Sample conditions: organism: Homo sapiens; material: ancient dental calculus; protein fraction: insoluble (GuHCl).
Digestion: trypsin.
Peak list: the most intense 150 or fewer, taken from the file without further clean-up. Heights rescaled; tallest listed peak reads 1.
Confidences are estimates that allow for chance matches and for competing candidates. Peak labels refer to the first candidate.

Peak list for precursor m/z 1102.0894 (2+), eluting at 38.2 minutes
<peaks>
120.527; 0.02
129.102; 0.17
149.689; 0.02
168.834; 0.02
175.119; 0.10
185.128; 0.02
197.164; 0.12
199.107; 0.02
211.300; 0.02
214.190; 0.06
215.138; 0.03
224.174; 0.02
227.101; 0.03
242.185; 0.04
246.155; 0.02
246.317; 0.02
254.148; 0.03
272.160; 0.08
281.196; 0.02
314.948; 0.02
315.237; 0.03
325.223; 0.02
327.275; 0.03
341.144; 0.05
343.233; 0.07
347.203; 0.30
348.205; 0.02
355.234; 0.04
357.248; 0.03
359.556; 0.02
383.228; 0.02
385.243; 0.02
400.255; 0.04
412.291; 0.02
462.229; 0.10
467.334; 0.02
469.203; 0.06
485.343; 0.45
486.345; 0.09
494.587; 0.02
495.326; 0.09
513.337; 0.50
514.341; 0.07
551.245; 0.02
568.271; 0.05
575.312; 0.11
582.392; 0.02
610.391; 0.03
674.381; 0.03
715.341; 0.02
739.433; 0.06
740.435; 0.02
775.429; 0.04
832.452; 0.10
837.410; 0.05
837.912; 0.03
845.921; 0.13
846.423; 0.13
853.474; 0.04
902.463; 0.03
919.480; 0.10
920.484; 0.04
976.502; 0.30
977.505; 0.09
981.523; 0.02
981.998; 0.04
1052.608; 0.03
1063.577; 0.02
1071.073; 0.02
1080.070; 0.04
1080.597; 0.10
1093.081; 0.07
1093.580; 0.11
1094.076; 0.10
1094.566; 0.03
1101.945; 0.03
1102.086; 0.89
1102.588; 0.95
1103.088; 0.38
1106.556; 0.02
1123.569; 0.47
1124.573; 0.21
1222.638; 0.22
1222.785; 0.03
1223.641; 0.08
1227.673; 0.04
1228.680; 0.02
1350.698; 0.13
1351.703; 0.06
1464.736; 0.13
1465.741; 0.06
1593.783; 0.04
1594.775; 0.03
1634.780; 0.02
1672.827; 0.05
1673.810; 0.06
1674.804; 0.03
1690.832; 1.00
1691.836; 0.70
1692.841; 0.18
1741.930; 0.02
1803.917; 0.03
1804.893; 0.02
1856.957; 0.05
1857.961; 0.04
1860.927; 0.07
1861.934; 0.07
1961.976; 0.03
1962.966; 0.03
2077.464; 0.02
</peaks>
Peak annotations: none
Putative peptide: no confident match
Neutral mass: 2202.164 Da